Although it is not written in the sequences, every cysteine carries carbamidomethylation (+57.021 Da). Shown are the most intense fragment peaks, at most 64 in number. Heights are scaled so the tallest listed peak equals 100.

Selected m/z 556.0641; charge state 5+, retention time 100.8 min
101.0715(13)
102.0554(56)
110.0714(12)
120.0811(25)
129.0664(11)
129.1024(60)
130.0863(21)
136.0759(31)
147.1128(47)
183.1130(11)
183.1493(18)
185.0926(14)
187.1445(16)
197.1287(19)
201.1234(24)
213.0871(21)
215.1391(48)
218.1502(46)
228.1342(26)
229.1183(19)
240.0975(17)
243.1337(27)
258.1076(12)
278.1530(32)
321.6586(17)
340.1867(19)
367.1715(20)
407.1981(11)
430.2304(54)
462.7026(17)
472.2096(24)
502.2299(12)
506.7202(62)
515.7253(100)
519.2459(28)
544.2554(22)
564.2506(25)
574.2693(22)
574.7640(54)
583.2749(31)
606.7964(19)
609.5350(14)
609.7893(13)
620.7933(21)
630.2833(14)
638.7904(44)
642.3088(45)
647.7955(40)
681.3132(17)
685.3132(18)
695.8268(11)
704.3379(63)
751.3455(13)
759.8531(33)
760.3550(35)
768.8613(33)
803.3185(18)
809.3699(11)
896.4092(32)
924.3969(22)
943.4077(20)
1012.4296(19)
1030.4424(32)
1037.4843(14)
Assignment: VQEREN(deam)GESPLELEQLDQHHEMK [85%]; alternatively VQ(deam)ERENGESPLELEQLDQHHEMK [15%]
The site of the modification is ambiguous.
Modifications: deamidation on N6
Calculated mass: 2775.2770 Da
Error: +2.6 ppm
Matched intensity: 73%
Cleavages seen: 16 of 22
Organism: Homo sapiens
Precursor neutral mass: 2775.284 Da
Stretches of unproven order: V1-Q2, E3-E8
Assignments (first sequence):
- 101.0715: Q immonium
- 102.0554: E immonium
- 110.0714: H immonium
- 129.1024: y1-H2O
- 130.0863: y1-NH3
- 147.1128: y1
- 185.0926: internal SP
- 201.1234: internal LD-CO
- 215.1391: internal LE-CO
- 228.1342: b2
- 229.1183: internal LD
- 240.0975: internal QE-H2O
- 243.1337: internal LE
- 258.1076: internal QE
- 278.1530: y2
- 340.1867: internal PLE
- 407.1981: y3
- 462.7026: y7^2+
- 472.2096: b8^2+
- 506.7202: b9-H2O^2+
- 515.7253: b9^2+
- 519.2459: y8^2+
- 544.2554: y4
- 564.2506: b10^2+
- 574.2693: y9-H2O^2+
- 574.7640: y9-NH3^2+
- 583.2749: y9^2+
- 620.7933: b11^2+
- 638.7904: y10-H2O^2+
- 647.7955: y10^2+
- 681.3132: y5
- 685.3132: b12^2+
- 695.8268: y11-NH3^2+
- 704.3379: y11^2+
- 759.8531: y12-H2O^2+
- 760.3550: y12-H2O^2+ M+1
- 768.8613: y12^2+
- 809.3699: y6
- 924.3969: y7
- 943.4077: b8
- 1012.4296: b9-H2O
- 1030.4424: b9
- 1037.4843: y8

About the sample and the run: Sample: Homo sapiens. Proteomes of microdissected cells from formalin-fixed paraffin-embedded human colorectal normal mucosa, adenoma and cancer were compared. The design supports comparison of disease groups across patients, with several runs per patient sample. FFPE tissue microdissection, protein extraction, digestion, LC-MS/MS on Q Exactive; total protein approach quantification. Recorded for this sample: material: colorectal tissue, microdissected cells (FFPE); clinical group: adenoma. Proteolysis: trypsin. Fragmentation used: HCD.